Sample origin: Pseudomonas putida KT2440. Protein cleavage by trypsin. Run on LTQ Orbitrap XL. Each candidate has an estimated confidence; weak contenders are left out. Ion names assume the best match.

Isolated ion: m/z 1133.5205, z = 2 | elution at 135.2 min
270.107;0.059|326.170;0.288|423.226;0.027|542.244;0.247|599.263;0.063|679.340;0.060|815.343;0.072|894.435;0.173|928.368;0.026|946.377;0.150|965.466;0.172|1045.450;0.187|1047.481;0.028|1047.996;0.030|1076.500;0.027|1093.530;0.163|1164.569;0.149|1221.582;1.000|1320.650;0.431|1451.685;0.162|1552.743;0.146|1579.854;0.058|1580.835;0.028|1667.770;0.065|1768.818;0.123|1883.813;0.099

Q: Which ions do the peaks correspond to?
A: {"y3 +FEK": 423.226, "y5 +QQ": 679.340, "y7 +SQ": 894.435, "y8 +A": 965.466, "y9 +Q": 1093.530, "y10 +A": 1164.569, "y11 +G": 1221.582, "y12 +V": 1320.650, "y13 +M": 1451.685, "y14 +T": 1552.743, "y15 +D": 1667.770, "y16 +T": 1768.818, "y17 +D": 1883.813, "y19++ +PL": 1047.481, "b3 +GDP": 270.107, "b6 +LDT": 599.263, "b8 +DT": 815.343, "b9 +M": 946.377, "b10 +V": 1045.450, "y9-NH3": 1076.500, "b9-H2O": 928.368, "internal-DPL": 326.170, "internal-PLDTD": 542.244}

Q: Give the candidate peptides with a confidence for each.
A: GDPLDTDTMVGAQASQQQFEK
Assignment confidence: 99%

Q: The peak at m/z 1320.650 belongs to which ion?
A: You are looking at y12 at m/z 1320.650, which corresponds to the last 12 residues (VGAQASQQQFEK), charge 1+.

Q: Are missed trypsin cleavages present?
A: Count: 0.

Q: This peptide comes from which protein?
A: Aldehyde dehydrogenase (aldB-I, Q88QE9), residues 331 to 351.